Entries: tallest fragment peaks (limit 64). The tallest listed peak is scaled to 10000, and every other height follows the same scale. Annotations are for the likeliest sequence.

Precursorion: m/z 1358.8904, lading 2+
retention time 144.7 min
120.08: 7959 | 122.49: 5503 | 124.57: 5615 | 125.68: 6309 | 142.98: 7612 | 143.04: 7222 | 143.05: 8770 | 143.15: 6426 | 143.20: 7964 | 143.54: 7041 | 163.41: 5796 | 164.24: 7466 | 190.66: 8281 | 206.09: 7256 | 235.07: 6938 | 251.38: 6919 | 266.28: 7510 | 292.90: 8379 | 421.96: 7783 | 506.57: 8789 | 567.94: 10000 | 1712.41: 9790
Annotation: none made
Putative peptide: no peptide assigned

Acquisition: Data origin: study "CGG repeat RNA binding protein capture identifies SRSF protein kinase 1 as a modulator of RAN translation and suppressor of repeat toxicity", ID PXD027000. Taxonomy: Homo sapiens. Digested with trypsin. How were the spectra acquired? On Orbitrap Fusion, using HCD.